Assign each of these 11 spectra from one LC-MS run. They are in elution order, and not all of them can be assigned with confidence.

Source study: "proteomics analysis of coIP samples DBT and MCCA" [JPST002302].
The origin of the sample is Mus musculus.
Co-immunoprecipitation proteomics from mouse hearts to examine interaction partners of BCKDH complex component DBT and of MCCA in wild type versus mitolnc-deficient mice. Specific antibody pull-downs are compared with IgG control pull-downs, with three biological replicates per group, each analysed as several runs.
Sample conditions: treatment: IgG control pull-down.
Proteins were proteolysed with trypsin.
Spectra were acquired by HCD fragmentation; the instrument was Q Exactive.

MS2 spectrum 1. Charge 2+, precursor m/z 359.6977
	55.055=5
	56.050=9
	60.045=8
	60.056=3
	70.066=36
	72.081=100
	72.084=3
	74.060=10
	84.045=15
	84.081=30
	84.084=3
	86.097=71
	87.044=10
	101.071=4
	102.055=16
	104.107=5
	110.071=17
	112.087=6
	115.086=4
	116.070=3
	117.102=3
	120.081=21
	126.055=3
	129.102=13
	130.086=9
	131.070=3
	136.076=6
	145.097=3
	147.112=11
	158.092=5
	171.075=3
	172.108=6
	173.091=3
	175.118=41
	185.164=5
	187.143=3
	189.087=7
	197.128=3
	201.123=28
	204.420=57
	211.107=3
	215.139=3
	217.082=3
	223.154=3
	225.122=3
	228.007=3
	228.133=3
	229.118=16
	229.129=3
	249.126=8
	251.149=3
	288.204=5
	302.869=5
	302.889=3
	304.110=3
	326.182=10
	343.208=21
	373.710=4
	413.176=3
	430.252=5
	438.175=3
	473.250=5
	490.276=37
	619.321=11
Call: unidentified

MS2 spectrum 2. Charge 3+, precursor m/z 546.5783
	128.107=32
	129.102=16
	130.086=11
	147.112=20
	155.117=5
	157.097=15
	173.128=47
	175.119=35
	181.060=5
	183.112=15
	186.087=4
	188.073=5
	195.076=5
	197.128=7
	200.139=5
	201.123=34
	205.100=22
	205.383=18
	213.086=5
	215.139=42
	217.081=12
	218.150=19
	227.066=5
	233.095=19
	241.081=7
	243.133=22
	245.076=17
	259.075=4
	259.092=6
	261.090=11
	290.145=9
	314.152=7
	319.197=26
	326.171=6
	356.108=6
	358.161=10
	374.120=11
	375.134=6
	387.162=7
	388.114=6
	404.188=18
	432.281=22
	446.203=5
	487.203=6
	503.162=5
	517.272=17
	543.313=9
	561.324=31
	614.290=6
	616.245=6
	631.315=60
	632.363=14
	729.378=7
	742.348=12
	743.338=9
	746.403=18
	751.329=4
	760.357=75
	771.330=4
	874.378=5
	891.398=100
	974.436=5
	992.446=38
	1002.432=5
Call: LEDEEEM(+15.99)NAELTAK - confident, 99%
Elemental formula: C66H108N16O30S
Calculated monoisotopic mass: 1636.7138 Da
Precursor mass error: -0.4 ppm
Backbone bonds with an ion: 11 of 13
Assignments: 215.139 a2+, 201.123 y2-NH3+, 561.324 y5+, 319.197 y3+, 243.133 b2+, 432.281 y4+, 147.112 y1+, 218.150 y2+, 746.403 y7+, 129.102 y1-H2O+, 632.363 y6+, 130.086 y1-NH3+, 374.120 EDE internal, 358.161 b3+, 543.313 y5-H2O+, 729.378 y7-NH3+, 616.245 b5+, 356.108 EDE-H2O internal, 487.203 b4+, 503.162 EDEE internal, 200.139 y2-H2O+

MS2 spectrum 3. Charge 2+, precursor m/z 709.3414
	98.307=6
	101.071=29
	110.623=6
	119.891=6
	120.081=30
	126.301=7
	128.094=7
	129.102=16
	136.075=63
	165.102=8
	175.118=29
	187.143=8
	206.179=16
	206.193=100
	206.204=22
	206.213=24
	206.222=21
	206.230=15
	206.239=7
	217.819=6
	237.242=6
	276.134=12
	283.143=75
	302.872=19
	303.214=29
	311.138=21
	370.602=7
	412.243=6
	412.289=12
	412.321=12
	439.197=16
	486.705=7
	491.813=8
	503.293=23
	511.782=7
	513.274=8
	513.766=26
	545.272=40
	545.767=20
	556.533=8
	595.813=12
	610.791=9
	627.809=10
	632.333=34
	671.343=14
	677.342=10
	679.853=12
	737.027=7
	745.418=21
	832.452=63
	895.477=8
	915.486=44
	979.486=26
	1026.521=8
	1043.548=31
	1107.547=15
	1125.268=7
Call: YFQM(+15.99)SLEAEKR - confident, 99%
Elemental formula: C62H96N16O20S
Calculated monoisotopic mass: 1416.6708 Da
Precursor mass error: -1.8 ppm
Backbone bonds with an ion: 9 of 10
Assignments: 283.143 a2+, 832.452 y7+, 136.075 immonium Y, 915.486 y8-CH4SO+, 545.272 y9-H2O++, 632.333 y5+, 1043.548 y9-CH4SO+, 120.081 immonium F, 101.071 immonium Q, 303.214 y2+, 175.118 y1+, 979.486 y8+, 503.293 y4+, 311.138 b2+, 745.418 y6+, 545.767 y9-NH3++, 439.197 b3+, 1107.547 y9+, 276.134 FQ internal, 595.813 y10-CH4SO++, 627.809 y10++, 677.342 p-CH4SO++

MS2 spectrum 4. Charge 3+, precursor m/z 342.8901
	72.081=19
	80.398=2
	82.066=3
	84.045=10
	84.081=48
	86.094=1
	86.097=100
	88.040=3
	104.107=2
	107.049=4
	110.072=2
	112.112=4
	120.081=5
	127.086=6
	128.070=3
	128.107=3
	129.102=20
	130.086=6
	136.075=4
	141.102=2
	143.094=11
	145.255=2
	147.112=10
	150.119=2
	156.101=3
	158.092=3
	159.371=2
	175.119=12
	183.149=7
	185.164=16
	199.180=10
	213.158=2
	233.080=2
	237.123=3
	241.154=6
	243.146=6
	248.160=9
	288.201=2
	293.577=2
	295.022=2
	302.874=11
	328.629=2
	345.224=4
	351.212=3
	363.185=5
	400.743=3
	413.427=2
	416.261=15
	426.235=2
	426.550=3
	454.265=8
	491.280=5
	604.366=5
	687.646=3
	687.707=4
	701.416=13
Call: IIVPLKDTK - confident, 99%
Elemental formula: C48H87N11O13
Calculated monoisotopic mass: 1025.6485 Da
Precursor mass error: -0.0 ppm
Backbone bonds with an ion: 7 of 8
Assignments: 86.097 immonium L/I, 84.081 immonium K-NH3, 129.102 y1-H2O+, 72.081 immonium V, 185.164 IV-CO internal, 701.416 y6+, 147.112 y1+, 199.180 a2+, 248.160 y2+, 454.265 PLKD internal, 130.086 y1-NH3+, 363.185 y3+, 604.366 y5+, 491.280 y4+, 351.212 y6++, 88.040 immonium D, 400.743 y7++, 213.158 IV internal

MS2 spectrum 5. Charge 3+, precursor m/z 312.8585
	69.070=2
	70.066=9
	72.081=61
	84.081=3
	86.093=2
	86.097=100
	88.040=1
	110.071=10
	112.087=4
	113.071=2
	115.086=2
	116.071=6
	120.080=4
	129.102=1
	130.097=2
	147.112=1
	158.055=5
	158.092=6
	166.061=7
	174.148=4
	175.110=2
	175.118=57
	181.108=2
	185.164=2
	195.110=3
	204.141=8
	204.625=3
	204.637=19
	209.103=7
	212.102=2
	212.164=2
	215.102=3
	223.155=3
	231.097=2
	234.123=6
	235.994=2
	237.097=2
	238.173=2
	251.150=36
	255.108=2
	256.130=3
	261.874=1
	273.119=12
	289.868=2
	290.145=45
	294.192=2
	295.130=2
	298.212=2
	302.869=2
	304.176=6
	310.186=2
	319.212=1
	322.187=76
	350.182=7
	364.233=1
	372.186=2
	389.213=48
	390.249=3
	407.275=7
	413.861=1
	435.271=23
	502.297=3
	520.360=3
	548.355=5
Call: IHALLVDR - confident, 99%
Elemental formula: C42H73N13O11
Calculated monoisotopic mass: 935.5553 Da
Precursor mass error: -1.7 ppm
Backbone bonds with an ion: 6 of 7
Assignments: 86.097 immonium L/I, 322.187 b3+, 72.081 immonium V, 175.118 y1+, 389.213 y3+, 290.145 y2+, 251.150 b2+, 435.271 b4+, 273.119 y2-NH3+, 110.071 immonium H, 209.103 HA internal, 407.275 a4+, 158.092 y1-NH3+, 304.176 b3-H2O+, 548.355 b5+, 112.087 immonium R-NH3, 502.297 y4+, 520.360 a5+, 195.110 y3++, 223.155 a2+, 215.102 VD internal, 294.192 a3+, 372.186 y3-NH3+, 298.212 ALL internal, 181.108 HA-CO internal, 88.040 immonium D

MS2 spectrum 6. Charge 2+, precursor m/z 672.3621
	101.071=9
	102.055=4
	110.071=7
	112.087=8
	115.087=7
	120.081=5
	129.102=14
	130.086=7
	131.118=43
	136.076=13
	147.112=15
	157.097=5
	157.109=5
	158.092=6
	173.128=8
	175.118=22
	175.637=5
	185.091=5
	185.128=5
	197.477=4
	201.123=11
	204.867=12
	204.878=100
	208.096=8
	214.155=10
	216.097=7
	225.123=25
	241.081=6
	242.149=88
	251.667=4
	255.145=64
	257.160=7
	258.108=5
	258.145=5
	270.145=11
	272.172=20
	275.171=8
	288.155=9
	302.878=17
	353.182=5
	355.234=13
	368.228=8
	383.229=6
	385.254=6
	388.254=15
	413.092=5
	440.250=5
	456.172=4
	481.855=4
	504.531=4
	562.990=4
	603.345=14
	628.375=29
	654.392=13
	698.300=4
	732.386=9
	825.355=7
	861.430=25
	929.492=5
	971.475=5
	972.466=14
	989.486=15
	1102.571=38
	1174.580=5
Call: LQLQEESQLQK - confident, 99%
Elemental formula: C57H98N16O21
Calculated monoisotopic mass: 1342.7092 Da
Precursor mass error: +0.3 ppm
Backbone bonds with an ion: 8 of 10
Assignments: 242.149 b2+, 1102.571 y9+, 225.123 b2-NH3+, 861.430 y7+, 989.486 y8+, 147.112 y1+, 388.254 y3+, 972.466 y8-NH3+, 129.102 y1-H2O+, 603.345 y5+, 355.234 b3+, 214.155 a2+, 101.071 immonium Q, 732.386 y6+, 275.171 y2+, 257.160 y2-H2O+, 130.086 y1-NH3+, 258.145 y2-NH3+, 971.475 y8-H2O+, 102.055 immonium E

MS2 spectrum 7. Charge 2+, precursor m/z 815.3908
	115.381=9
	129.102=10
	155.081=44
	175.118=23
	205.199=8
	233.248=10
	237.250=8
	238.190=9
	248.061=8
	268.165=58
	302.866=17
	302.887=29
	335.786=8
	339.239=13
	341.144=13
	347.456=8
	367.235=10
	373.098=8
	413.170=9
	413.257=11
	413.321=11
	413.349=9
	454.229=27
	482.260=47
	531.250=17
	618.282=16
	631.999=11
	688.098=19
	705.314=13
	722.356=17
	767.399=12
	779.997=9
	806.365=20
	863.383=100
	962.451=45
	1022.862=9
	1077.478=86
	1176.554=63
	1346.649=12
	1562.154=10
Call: ADPGLVDVGTSSPGSDR - confident, 99%
Elemental formula: C66H108N20O28
Calculated monoisotopic mass: 1628.7642 Da
Precursor mass error: +1.8 ppm
Backbone bonds with an ion: 12 of 16
Assignments: 863.383 y9+, 1077.478 y11+, 1176.554 y12+, 268.165 PGL internal, 482.260 PGLVD internal, 962.451 y10+, 155.081 PG internal, 454.229 b5+, 175.118 y1+, 806.365 y8+, 531.250 y5+, 722.356 y15++, 618.282 y6+, 341.144 b4+, 705.314 y7+, 1346.649 y14+, 767.399 b8+, 367.235 PGLV internal

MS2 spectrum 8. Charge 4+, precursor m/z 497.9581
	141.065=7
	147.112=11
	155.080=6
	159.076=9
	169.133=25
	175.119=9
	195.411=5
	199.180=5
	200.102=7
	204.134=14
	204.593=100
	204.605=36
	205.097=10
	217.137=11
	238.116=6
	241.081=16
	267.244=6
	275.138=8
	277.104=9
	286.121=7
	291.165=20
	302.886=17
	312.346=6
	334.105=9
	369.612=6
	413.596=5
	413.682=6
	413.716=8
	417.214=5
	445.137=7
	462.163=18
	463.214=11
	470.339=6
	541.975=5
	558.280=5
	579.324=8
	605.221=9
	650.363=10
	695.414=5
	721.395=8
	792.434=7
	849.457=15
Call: no reliable match

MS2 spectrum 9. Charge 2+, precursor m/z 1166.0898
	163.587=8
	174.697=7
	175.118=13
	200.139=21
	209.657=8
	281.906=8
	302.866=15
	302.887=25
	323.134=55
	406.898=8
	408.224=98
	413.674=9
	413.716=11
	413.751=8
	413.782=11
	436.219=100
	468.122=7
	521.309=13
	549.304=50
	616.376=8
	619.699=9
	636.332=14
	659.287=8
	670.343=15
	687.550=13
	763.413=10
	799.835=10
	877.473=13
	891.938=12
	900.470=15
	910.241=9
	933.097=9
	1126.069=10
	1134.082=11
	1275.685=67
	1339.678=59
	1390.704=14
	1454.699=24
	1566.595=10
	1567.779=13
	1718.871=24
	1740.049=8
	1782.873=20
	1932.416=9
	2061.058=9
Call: (-17.03)-QPNIISQLDPVNEHM(+15.99)LNTIR - confident, 99%
Elemental formula: C100H163N29O33S
Calculated monoisotopic mass: 2330.1689 Da
Precursor mass error: -1.6 ppm
Backbone bonds with an ion: 11 of 19
Assignments: 436.219 b4+, 408.224 a4+, 1339.678 y11+, 323.134 b3+, 549.304 b5+, 1718.871 y15-CH4SO+, 1454.699 y12+, 1782.873 y15+, 670.343 y11++, 900.470 y7+, 636.332 b6+, 1390.704 y12-CH4SO+, 1567.779 y13+, 175.118 y1+, 521.309 a5+, 877.473 b8+, 891.938 y15++, 1134.082 p-CH4SO++, 763.413 y6+, 616.376 y5+

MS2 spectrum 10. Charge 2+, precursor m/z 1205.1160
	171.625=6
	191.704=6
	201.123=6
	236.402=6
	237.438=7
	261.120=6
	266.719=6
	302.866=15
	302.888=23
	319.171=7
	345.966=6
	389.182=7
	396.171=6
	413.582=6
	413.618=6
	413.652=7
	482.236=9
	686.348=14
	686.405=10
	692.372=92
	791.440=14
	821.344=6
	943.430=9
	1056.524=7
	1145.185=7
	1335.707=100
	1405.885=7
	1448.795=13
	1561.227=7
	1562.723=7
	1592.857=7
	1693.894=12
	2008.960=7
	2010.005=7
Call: SLLSGEETGSLPGNYLVPIYSGR - probable, 90%
Elemental formula: C107H169N27O36
Calculated monoisotopic mass: 2408.2224 Da
Precursor mass error: -2.0 ppm
Backbone bonds with an ion: 9 of 22
Assignments: 1335.707 y12+, 692.372 y6+, 791.440 y7+, 1448.795 y13+, 1693.894 y16+, 943.430 b10-H2O+, 482.236 y4+, 1592.857 y15+, 1056.524 b11-H2O+, 319.171 y3+, 201.123 b2+

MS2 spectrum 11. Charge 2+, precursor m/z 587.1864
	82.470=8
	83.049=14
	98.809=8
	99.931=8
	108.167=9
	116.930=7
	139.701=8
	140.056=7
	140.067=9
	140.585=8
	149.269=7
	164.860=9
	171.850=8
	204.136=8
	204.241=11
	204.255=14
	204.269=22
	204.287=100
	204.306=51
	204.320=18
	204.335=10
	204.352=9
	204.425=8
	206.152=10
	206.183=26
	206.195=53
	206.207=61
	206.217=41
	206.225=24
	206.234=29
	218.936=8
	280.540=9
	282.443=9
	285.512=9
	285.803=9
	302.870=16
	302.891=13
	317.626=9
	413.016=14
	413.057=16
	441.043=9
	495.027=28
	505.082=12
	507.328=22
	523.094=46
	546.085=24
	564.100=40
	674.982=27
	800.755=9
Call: none found